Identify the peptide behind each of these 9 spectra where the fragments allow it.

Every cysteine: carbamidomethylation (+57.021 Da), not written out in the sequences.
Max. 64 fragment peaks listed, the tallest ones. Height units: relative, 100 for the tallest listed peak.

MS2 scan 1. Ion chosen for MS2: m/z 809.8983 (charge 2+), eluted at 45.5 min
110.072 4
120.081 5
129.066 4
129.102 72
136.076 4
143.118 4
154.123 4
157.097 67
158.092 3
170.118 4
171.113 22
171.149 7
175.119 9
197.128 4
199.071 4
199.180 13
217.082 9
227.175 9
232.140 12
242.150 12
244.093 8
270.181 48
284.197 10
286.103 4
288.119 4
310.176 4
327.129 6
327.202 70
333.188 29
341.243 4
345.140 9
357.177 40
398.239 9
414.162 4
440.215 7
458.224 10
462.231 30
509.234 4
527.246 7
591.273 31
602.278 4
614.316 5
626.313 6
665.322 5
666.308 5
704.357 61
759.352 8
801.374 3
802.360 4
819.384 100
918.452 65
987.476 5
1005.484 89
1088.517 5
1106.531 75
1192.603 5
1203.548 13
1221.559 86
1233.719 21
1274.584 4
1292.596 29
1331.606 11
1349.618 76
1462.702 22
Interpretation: [Carbamyl]-ILGADTSVDLEETGR
P(correct): 85%
What each peak is: GA internal (129.066), a1 (129.102), LG-CO internal (143.118), b1 (157.097), y1-NH3 (158.092), LG internal (171.113), y1 (175.119), DT-H2O internal (199.071), DT internal (217.082), y2 (232.140), LGA internal (242.150), GAD internal (244.093), b2 (270.181), ADT internal (288.119), b3 (327.202), y3 (333.188), GADT internal (345.140), LGAD internal (357.177), b4 (398.239), y4 (462.231), y5 (591.273), y11-H2O++ (602.278), b6 (614.316), y13-H2O++ (666.308), y6 (704.357), y7-NH3 (802.360), y7 (819.384), y8 (918.452), y9-H2O (987.476), y9 (1005.484), y10-H2O (1088.517), y10 (1106.531), y11-H2O (1203.548), y11 (1221.559), y12-H2O (1274.584), y12 (1292.596), y13-H2O (1331.606), y13 (1349.618), y14 (1462.702)

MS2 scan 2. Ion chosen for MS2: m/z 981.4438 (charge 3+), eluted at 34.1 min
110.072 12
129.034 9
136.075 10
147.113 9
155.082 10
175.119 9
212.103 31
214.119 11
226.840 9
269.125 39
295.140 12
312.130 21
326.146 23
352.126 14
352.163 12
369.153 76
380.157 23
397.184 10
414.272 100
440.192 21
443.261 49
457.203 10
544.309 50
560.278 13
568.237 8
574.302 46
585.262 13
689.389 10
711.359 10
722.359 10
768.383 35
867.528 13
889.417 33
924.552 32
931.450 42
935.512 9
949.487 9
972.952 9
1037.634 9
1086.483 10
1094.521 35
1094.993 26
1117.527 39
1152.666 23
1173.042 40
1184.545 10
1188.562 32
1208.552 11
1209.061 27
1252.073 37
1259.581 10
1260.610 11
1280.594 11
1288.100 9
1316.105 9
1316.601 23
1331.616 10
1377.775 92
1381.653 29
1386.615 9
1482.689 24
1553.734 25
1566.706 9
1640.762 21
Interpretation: [Carbamyl]-GPNGASAGVAAQHSQCFAAWYGHCPGLK
P(correct): 85%
What each peak is: immonium H (110.072), immonium Y (136.075), y1 (147.113), PG internal (155.082), PN internal (212.103), PNG internal (269.125), b3 (312.130), b4-NH3 (352.126), b4 (369.153), y4 (414.272), b5 (440.192), y5 (574.302), y6 (711.359), y7 (768.383), y8 (931.450), y19-NH3++ (1086.483), y19++ (1094.993), y9 (1117.527), y21++ (1173.042), y10 (1188.562), y22++ (1208.552), y22++ isotope (1209.061), y23++ (1252.073), y25++ (1316.105), y25++ isotope (1316.601), y13 (1566.706)

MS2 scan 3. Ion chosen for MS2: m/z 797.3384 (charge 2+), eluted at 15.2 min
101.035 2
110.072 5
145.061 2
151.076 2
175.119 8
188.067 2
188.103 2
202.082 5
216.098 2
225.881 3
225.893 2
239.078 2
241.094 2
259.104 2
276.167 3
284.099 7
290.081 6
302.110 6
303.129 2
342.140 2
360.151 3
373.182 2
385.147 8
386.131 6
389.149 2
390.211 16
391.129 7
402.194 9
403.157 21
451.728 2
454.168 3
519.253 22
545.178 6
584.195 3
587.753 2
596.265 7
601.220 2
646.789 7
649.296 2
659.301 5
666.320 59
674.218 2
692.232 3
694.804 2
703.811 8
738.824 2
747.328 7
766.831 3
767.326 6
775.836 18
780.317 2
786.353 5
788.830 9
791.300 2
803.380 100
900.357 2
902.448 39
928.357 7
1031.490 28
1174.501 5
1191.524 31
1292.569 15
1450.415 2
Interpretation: [Carbamyl]-GSNTCEVHFENTR
P(correct): 90%
What each peak is: b1 (101.035), immonium H (110.072), y1 (175.119), b2 (188.067), NT-CO internal (188.103), SN internal (202.082), NT internal (216.098), y2 (276.167), b3-H2O (284.099), CE internal (290.081), b3 (302.110), SNT internal (303.129), y3-NH3 (373.182), b4-H2O (385.147), b4-NH3 (386.131), CEV internal (389.149), y3 (390.211), TCE internal (391.129), y6++ (402.194), b4 (403.157), y7++ (451.728), y4 (519.253), b5-H2O (545.178), y9-NH3++ (587.753), y9++ (596.265), y10++ (646.789), y5-NH3 (649.296), y5 (666.320), b6-H2O (674.218), b6 (692.232), y11-H2O++ (694.804), y11++ (703.811), y12++ (747.328), y6-NH3 (786.353), precursor-NH3++ (788.830), b7 (791.300), y6 (803.380), a8 (900.357), y7 (902.448), b8 (928.357), y8 (1031.490), y9-NH3 (1174.501), y9 (1191.524), y10 (1292.569)

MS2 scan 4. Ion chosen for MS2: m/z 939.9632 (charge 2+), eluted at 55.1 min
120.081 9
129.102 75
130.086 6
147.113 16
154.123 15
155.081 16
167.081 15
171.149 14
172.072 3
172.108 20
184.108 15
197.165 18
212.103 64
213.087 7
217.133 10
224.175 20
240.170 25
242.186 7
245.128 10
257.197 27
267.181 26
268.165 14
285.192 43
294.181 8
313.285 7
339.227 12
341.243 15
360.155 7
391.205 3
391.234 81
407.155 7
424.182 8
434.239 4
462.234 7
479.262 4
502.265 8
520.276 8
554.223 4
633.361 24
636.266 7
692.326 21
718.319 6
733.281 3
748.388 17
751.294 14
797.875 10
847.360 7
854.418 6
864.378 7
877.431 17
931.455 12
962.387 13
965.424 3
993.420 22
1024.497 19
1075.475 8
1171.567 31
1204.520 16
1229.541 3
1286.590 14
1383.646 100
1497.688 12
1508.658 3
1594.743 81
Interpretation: [Carbamyl]-KIPNPDFFEDLEPFK
P(correct): 75%
Other contenders: K[Carbamyl]IPNPDFFEDLEPFK (10%)
Too few site-determining ions to place the modification firmly.
What each peak is for the first candidate: immonium F (120.081), y1-H2O (129.102), y1-NH3 (130.086), y1 (147.113), b1 (172.108), PN-CO internal (184.108), PN internal (212.103), PD internal (213.087), PF-CO internal (217.133), PF internal (245.128), a2 (257.197), b2-H2O (267.181), b2-NH3 (268.165), b2 (285.192), y2 (294.181), PDF internal (360.155), y3 (391.234), PNPD internal (424.182), b4-NH3 (479.262), y4-H2O (502.265), y4 (520.276), y5 (633.361), PDFFE internal (636.266), y11++ (692.326), PNPDFF internal (718.319), y6 (748.388), PDFFED internal (751.294), y13++ (797.875), y14++ (854.418), y7 (877.431), precursor-NH3++ (931.455), y8 (1024.497), y9 (1171.567), b10-NH3 (1229.541), y10 (1286.590), y11 (1383.646), y12 (1497.688), y13 (1594.743)

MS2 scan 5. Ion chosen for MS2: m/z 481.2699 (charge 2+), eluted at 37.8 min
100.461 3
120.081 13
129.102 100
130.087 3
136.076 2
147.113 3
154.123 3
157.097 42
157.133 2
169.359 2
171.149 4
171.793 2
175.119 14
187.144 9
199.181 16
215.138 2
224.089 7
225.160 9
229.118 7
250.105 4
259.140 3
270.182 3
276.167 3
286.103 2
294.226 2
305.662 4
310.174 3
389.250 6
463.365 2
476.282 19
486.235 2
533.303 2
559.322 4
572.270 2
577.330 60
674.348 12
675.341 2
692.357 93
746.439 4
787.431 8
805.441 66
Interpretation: [Carbamyl]-IIDTSLTR
P(correct): 90%
What each peak is: a1 (129.102), b1 (157.097), y1 (175.119), LT-CO internal (187.144), LT internal (215.138), ID internal (229.118), y2-NH3 (259.140), b2 (270.182), y2 (276.167), y3 (389.250), y4 (476.282), y5-H2O (559.322), y5 (577.330), y6-H2O (674.348), y6 (692.357), y7 (805.441)

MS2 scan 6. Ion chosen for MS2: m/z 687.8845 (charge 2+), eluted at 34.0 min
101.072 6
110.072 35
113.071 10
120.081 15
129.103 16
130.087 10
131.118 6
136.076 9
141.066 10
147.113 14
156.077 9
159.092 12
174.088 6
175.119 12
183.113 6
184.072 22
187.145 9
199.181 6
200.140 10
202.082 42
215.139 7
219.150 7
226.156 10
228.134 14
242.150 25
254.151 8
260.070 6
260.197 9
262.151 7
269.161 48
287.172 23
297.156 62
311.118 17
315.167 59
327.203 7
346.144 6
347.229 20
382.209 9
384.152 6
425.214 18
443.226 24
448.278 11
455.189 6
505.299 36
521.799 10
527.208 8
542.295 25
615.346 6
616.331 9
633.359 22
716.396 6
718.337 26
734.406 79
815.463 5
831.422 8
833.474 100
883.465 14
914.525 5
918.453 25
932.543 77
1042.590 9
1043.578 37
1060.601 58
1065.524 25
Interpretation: [Carbamyl]-GTIQVVTQGTSLK
P(correct): 85%
What each peak is: immonium Q (101.072), y1-H2O (129.103), y1-NH3 (130.087), y1 (147.113), a2 (174.088), b2-H2O (184.072), TI-CO internal (187.145), QV-CO internal (200.140), b2 (202.082), TI internal (215.139), QV internal (228.134), IQ internal (242.150), y2 (260.197), a3 (287.172), b3-H2O (297.156), b3 (315.167), QVV internal (327.203), y3 (347.229), b4-H2O (425.214), b4 (443.226), y4 (448.278), y5 (505.299), y10-H2O++ (521.799), b5 (542.295), y6-H2O (615.346), y6-NH3 (616.331), y6 (633.359), y7-H2O (716.396), y7 (734.406), y8-H2O (815.463), y8 (833.474), y9-H2O (914.525), y9 (932.543), y10-H2O (1042.590), y10-NH3 (1043.578), y10 (1060.601)

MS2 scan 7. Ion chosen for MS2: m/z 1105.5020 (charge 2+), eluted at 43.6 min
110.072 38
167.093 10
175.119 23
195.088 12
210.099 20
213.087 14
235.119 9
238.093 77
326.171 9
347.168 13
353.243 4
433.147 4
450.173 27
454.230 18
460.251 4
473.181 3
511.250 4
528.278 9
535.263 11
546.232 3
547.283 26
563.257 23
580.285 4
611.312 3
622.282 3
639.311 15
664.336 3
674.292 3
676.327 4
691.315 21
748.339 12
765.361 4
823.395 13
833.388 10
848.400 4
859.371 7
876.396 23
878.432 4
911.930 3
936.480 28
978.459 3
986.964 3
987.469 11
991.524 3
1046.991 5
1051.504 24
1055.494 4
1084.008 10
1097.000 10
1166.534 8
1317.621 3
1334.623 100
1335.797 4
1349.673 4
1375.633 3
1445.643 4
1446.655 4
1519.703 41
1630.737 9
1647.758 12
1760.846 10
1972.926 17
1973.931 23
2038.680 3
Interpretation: [Carbamyl]-GHPDLQGQPADDIFESIGDR
P(correct): 90%
What each peak is: immonium H (110.072), y1 (175.119), a2 (210.099), PD internal (213.087), HP internal (235.119), b2 (238.093), PDL internal (326.171), y3 (347.168), b4 (450.173), PDLQ internal (454.230), y4 (460.251), PDLQG internal (511.250), a5 (535.263), y5 (547.283), b5 (563.257), PDLQGQ internal (639.311), b6-NH3 (674.292), y6 (676.327), b6 (691.315), b7 (748.339), y7 (823.395), a8 (848.400), b8-NH3 (859.371), b8 (876.396), y8 (936.480), y18-NH3++ (978.459), y18++ (986.964), y19-NH3++ (1046.991), y9 (1051.504), y19++ (1055.494), precursor-NH3++ (1097.000), y10 (1166.534), y12 (1334.623), y13-NH3 (1445.643), y13-NH3 isotope (1446.655), y14 (1519.703), y15-NH3 (1630.737), y15 (1647.758), y16 (1760.846), y18 (1972.926), y18 isotope (1973.931)

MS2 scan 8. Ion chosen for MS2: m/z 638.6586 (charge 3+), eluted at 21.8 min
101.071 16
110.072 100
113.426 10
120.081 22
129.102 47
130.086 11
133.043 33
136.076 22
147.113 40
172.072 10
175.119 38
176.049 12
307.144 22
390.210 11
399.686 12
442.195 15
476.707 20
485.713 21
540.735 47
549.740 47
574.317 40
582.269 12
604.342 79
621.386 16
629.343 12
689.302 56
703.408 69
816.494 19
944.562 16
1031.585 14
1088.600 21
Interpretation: [Carbamyl]-RLCTDHGSQLVTITNR
P(correct): 85%
What each peak is: immonium Q (101.071), immonium H (110.072), immonium C(cam) (133.043), y1 (175.119), y3 (390.210), b7++ (442.195), b8-H2O++ (476.707), b8++ (485.713), b9-H2O++ (540.735), b9++ (549.740), y5 (604.342), b5 (689.302), y6 (703.408), y7 (816.494), y8 (944.562), y9 (1031.585), y10 (1088.600)

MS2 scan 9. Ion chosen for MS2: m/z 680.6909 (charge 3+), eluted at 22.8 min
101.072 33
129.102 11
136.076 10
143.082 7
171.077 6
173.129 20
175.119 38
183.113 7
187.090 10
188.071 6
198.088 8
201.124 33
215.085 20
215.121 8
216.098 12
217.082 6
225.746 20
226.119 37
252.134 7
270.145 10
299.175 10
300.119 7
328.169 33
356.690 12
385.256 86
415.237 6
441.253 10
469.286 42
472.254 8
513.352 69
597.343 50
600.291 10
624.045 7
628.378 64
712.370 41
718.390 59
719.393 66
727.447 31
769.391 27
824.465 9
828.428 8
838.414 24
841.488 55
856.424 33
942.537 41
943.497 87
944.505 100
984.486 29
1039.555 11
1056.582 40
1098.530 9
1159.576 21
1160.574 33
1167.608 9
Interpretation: M[Oxidation]ILIQD[Dehydrated]GSQNTNVDKPLR
P(correct): 60%
Other contenders: M[Oxidation]ILIQDGS[Dehydrated]QNTNVDKPLR (10%)
Too few site-determining ions to place the modification firmly.
What each peak is for the first candidate: immonium Q (101.072), y1 (175.119), SQ-H2O internal (198.088), SQ internal (216.098), y3 (385.256), b4-H2O (469.286), y4 (513.352), b5-H2O (597.343), y5 (628.378), b6 (712.370), y6 (727.447), b7 (769.391), y7-NH3 (824.465), a8 (828.428), b8-H2O (838.414), y7 (841.488), b8 (856.424), y8 (942.537), b9 (984.486), y9-NH3 (1039.555), y9 (1056.582), b10 (1098.530), y10-NH3 (1167.608)

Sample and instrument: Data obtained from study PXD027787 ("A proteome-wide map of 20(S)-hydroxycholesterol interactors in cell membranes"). This one is from Mus musculus. Biotinylated probe pulldowns from NIH3T3 cell lysates; on-bead reduction, alkylation and trypsin digestion; C18 stage-tip desalting; TMT6/TMT10 labelling or label-free; Orbitrap Eclipse with real-time search and Q Exactive HF. Recorded for this sample: strain: NIH3T3; material: cell lysate; extract: biotinylated 20(S)-hydroxycholesterol probe pulldown. Digest: trypsin. The peptide ions were fragmented by HCD.